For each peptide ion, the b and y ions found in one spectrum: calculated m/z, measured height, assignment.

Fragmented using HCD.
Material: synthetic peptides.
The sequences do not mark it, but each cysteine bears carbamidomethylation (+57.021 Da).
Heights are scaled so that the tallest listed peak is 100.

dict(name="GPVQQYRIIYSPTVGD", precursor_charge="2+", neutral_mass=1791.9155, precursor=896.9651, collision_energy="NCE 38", peak_mz=np.array([134.045, 155.081, 191.066, 254.150, 290.135, 382.208, 391.182, 471.761, 488.235, 510.267, 528.303, 575.267, 673.330, 829.432, 942.516, 1055.600, 1120.600, 1218.663, 1283.663, 1305.695, 1411.722, 1503.795, 1539.780]), h=np.array([15, 100, 34, 42, 37, 23, 9, 36, 69, 10, 10, 10, 10, 80, 50, 75, 11, 63, 12, 78, 10, 10, 7]), annotation=["y1", "b2", "y2", "b3", "y3", "b4", "y4", "b8^2", "y5", "b5", "b9^2", "y6", "b6", "b7", "b8", "b9", "y10", "b10", "y11", "b11", "y12", "b13", "y13"])

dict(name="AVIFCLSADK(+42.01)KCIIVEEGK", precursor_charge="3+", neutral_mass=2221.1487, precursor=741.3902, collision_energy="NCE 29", peak_mz=np.array([147.113, 171.113, 204.134, 284.197, 333.177, 462.219, 538.294, 561.288, 591.296, 623.347, 674.372, 680.861, 716.379, 759.895, 787.456, 816.437, 896.453, 947.487, 969.987, 1026.529, 1075.582, 1245.687, 1360.714, 1431.751, 1518.783, 1631.867]), h=np.array([6, 49, 16, 27, 11, 19, 3, 18, 2, 11, 17, 7, 13, 41, 3, 49, 76, 11, 100, 49, 7, 9, 3, 6, 3, 2]), annotation=["y1", "b2", "y2", "b3", "y3", "y4", "y9^2", "y5", "b5", "y10^2", "y6", "y11^2", "y12^2", "y13^2", "y7", "y14^2", "y15^2", "y8", "y16^2", "y17^2", "y9", "y10", "y11", "y12", "y13", "y14"])

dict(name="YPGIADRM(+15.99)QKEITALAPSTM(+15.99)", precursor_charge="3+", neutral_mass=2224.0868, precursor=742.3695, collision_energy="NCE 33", peak_mz=np.array([166.053, 261.123, 267.101, 318.145, 354.133, 431.229, 451.186, 502.266, 522.223, 588.795, 589.310, 617.293, 653.316, 709.858, 760.382, 773.394, 795.901, 852.443, 887.961, 980.004, 1030.528, 1048.488, 1176.583, 1305.626, 1418.710]), h=np.array([86, 11, 73, 14, 13, 9, 100, 3, 12, 6, 7, 4, 8, 10, 6, 6, 22, 13, 25, 2, 2, 6, 2, 2, 2]), annotation=["y1", "b2", "y2", "b3", "y3", "b4", "y4", "b5", "y5", "b10^2", "y11^2", "b6", "b11^2", "b12^2", "b13^2", "b7", "b14^2", "b15^2", "b16^2", "b18^2", "b19^2", "b9", "b10", "b11", "b12"])

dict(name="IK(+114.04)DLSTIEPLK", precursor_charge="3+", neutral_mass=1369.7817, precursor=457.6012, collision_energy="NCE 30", peak_mz=np.array([147.113, 179.128, 236.132, 260.197, 300.192, 336.190, 350.716, 356.229, 357.250, 443.256, 471.256, 486.292, 508.287, 584.340, 599.376, 671.372, 700.424, 772.420, 787.456, 885.504, 1015.567]), h=np.array([34, 2, 3, 14, 5, 2, 2, 6, 100, 7, 30, 43, 2, 22, 43, 11, 31, 19, 11, 2, 1]), annotation=["y1", "y3^2", "b3^2", "y2", "y5^2", "b5^2", "y6^2", "b2", "y3", "b7^2", "b3", "y4", "y9^2", "b4", "y5", "b5", "y6", "b6", "y7", "b7", "y9"])

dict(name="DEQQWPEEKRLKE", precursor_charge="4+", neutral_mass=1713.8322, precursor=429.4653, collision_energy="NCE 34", peak_mz=np.array([148.060, 245.077, 276.155, 337.221, 343.529, 373.135, 389.239, 401.743, 466.264, 501.194, 514.790, 545.341, 607.830, 673.436, 802.478, 931.521, 1028.573]), h=np.array([28, 20, 6, 3, 13, 11, 2, 5, 9, 6, 100, 3, 5, 5, 11, 8, 1]), annotation=["y1", "b2", "y2", "y5^2", "y8^3", "b3", "y3", "y6^2", "y7^2", "b4", "y8^2", "y4", "y9^2", "y5", "y6", "y7", "y8"])

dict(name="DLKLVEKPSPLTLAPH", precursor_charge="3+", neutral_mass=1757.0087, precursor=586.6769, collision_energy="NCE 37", peak_mz=np.array([156.077, 229.118, 253.130, 324.167, 357.213, 374.721, 418.237, 437.251, 466.764, 470.297, 530.811, 538.298, 569.366, 595.332, 610.866, 644.867, 651.382, 661.390, 698.408, 701.409, 748.435, 765.456, 826.503, 835.467, 932.520, 1010.588, 1060.615]), h=np.array([80, 13, 100, 16, 9, 16, 2, 6, 4, 28, 4, 17, 9, 2, 1, 3, 6, 2, 5, 5, 11, 2, 3, 4, 15, 1, 2]), annotation=["y1", "b2", "y2", "y3", "b3", "y7^2", "y8^2", "y4", "y9^2", "b4", "y10^2", "y5", "b5", "y11^2", "b11^2", "y12^2", "y6", "b12^2", "b6", "y13^2", "y7", "y14^2", "b7", "y8", "y9", "b9", "y10"])

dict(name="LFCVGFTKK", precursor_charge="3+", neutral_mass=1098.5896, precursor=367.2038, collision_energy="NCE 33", peak_mz=np.array([147.113, 261.160, 262.166, 275.208, 340.211, 376.255, 420.226, 421.190, 523.324, 580.345, 679.414, 839.444]), h=np.array([40, 10, 3, 42, 3, 41, 11, 8, 17, 100, 58, 30]), annotation=["y1", "b2", "y4^2", "y2", "y6^2", "y3", "y7^2", "b3", "y4", "y5", "y6", "y7"])

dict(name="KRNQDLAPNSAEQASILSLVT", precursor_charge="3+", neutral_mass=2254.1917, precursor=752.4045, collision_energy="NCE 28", peak_mz=np.array([120.066, 219.134, 413.730, 562.794, 642.332, 662.834, 726.863, 762.382, 805.898, 826.453, 862.440, 918.982, 962.498, 1019.040, 1068.574]), h=np.array([36, 32, 5, 8, 19, 15, 14, 47, 98, 24, 100, 37, 73, 76, 17]), annotation=["y1", "y2", "b7^2", "b10^2", "b5", "b12^2", "b13^2", "b14^2", "b15^2", "b7", "b16^2", "b17^2", "b18^2", "b19^2", "b20^2"])

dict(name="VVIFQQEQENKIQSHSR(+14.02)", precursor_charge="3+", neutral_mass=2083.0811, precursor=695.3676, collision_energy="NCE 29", peak_mz=np.array([189.135, 199.144, 276.167, 312.228, 413.226, 459.297, 492.273, 500.258, 556.794, 620.823, 628.316, 685.345, 749.374, 813.403, 844.456, 886.937, 943.479, 948.484, 983.538, 993.014, 1112.581, 1240.639]), h=np.array([5, 57, 2, 14, 4, 1, 3, 9, 4, 7, 15, 15, 30, 34, 8, 94, 100, 1, 5, 7, 1, 1]), annotation=["y1", "b2", "y2", "b3", "y3", "b4", "y8^2", "y4", "y9^2", "y10^2", "y5", "y11^2", "y12^2", "y13^2", "b7", "y14^2", "y15^2", "b16^2", "y8", "y16^2", "y9", "y10"])

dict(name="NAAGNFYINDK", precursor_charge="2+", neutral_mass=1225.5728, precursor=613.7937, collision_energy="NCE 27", peak_mz=np.array([147.113, 186.087, 257.124, 262.140, 314.146, 376.183, 428.189, 457.224, 485.735, 489.267, 521.254, 556.772, 575.257, 652.330, 799.398, 913.441, 970.463, 1041.500, 1112.537]), h=np.array([5, 86, 36, 7, 7, 35, 4, 2, 1, 27, 4, 4, 5, 38, 26, 19, 93, 100, 2]), annotation=["y1", "b2", "b3", "y2", "b4", "y3", "b5", "y7^2", "y8^2", "y4", "y9^2", "y10^2", "b6", "y5", "y6", "y7", "y8", "y9", "y10"])

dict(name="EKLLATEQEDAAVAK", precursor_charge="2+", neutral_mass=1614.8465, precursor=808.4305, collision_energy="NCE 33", peak_mz=np.array([147.113, 218.150, 258.145, 317.218, 371.229, 388.255, 416.214, 459.293, 484.313, 555.350, 574.320, 614.806, 650.325, 703.362, 831.421, 960.463, 1061.511, 1132.548, 1228.606, 1245.632, 1358.716]), h=np.array([54, 47, 57, 27, 100, 25, 19, 31, 23, 12, 20, 8, 9, 12, 25, 33, 61, 81, 15, 36, 29]), annotation=["y1", "y2", "b2", "y3", "b3", "y4", "y8^2", "y5", "b4", "b5", "y6", "b11^2", "b12^2", "y7", "y8", "y9", "y10", "y11", "b11", "y12", "y13"])

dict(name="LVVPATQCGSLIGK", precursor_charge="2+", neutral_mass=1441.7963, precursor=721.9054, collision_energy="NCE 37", peak_mz=np.array([147.113, 204.134, 213.160, 312.228, 317.218, 430.302, 517.334, 566.295, 574.356, 615.829, 734.387, 862.445, 963.493, 1034.530, 1131.583, 1230.651]), h=np.array([8, 31, 100, 3, 12, 5, 4, 19, 11, 2, 18, 5, 17, 12, 26, 2]), annotation=["y1", "y2", "b2", "b3", "y3", "y4", "y5", "y11^2", "y6", "y12^2", "y7", "y8", "y9", "y10", "y11", "y12"])

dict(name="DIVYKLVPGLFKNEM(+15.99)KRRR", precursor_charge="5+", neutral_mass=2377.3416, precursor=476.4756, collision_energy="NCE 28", peak_mz=np.array([175.119, 229.118, 328.187, 427.572, 465.266, 484.273, 491.250, 503.272, 516.624, 549.647, 567.320, 587.342, 619.345, 630.040, 640.854, 684.395, 697.396, 725.907, 732.429, 774.433, 823.967, 831.497]), h=np.array([4, 10, 4, 3, 3, 10, 2, 6, 100, 9, 6, 10, 3, 17, 7, 3, 2, 4, 12, 11, 1, 2]), annotation=["y1", "b2", "b3", "y9^3", "y10^3", "y11^3", "b4", "y7^2", "y12^3", "y13^3", "y8^2", "y14^3", "b5", "y15^3", "y9^2", "y16^3", "y10^2", "y11^2", "b6", "y12^2", "y13^2", "b7"])

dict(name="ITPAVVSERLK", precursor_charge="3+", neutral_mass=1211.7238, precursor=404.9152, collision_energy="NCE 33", peak_mz=np.array([147.113, 215.139, 260.197, 316.690, 366.224, 415.758, 416.298, 451.277, 499.803, 545.341, 550.327, 632.373, 731.441, 830.509, 901.547]), h=np.array([23, 28, 6, 2, 9, 5, 8, 9, 24, 12, 3, 82, 100, 61, 52]), annotation=["y1", "b2", "y2", "y5^2", "y6^2", "y7^2", "y3", "y8^2", "y9^2", "y4", "y10^2", "y5", "y6", "y7", "y8"])